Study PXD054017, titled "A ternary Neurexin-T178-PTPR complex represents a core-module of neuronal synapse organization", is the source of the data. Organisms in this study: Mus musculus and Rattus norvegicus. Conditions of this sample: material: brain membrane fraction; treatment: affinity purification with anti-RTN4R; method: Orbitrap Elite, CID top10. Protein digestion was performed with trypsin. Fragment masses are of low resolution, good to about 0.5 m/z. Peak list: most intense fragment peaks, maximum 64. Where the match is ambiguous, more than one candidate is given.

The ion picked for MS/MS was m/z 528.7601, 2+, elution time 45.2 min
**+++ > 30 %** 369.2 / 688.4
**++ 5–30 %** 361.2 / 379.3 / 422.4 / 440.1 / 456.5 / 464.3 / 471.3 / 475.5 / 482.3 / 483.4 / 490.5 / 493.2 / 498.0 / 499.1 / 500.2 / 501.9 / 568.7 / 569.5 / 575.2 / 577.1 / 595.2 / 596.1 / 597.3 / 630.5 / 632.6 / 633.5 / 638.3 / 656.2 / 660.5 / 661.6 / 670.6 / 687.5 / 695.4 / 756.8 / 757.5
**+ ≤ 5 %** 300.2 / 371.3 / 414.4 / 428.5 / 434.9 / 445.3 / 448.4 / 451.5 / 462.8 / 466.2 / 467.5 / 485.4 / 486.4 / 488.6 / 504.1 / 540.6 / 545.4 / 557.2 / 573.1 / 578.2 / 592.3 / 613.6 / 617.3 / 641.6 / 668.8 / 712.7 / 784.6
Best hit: [+27.9949]-TAVC[+57.0215]DIPPR
Chance of being right: 85%
Precursor mass error: -1.3 ppm; Intensity explained: 38%; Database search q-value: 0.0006
Marked peaks:
y3	369.2
b6	688.4
b5	575.2
y8^2 or y4-18	464.3
y6	757.5
y5	597.3
y4	482.3
b5-18	557.2
b3	300.2